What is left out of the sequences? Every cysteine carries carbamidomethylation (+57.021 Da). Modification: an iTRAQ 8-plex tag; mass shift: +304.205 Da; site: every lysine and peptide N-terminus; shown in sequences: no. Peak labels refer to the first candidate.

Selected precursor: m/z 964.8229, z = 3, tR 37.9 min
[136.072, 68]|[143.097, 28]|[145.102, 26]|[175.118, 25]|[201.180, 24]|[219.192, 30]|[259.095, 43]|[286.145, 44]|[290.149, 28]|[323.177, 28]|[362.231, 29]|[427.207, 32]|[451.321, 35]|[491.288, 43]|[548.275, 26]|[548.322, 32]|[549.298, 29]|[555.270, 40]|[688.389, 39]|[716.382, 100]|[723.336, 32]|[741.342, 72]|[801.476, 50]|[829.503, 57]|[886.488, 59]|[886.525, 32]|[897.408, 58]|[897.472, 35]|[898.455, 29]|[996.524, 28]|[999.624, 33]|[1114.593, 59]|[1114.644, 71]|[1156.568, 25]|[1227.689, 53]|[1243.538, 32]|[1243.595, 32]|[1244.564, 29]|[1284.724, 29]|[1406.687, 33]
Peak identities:
m/z 175.12: y1
m/z 290.15: y2
m/z 427.21: y3
m/z 555.27: y4
m/z 741.34: y5
m/z 362.23: b1
m/z 716.38: b5
m/z 886.49: b7
m/z 1114.59: b9
m/z 1227.69: b10
m/z 1284.72: b11
m/z 723.34: y5-H2O
m/z 688.39: a5
Shortlist: {"GEGPAIGIDLGTTYSCVGVWQHDR": "90%"}
Modifications: only the fixed ones; Molecular formula: C119[13C]7H194N35[15N]O40S; Monoisotopic mass: 2891.4179 Da; Matched intensity: 37%; Backbone bonds with an ion: 11 of 23; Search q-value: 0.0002; From protein: Heat shock cognate 70 kDa protein (Ahy_A04g017187, A0A445DA98); Taxon: Arachis hypogaea

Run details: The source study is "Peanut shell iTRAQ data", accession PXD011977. Organism of origin: Arachis hypogaea. Sample details: run type: fraction series; material: shell; extract: high-pH reversed-phase peptide fraction; itraq channels: mixed treatment conditions. Peptides were produced with trypsin as the protease. The experiment used TripleTOF 5600 as its mass spectrometer.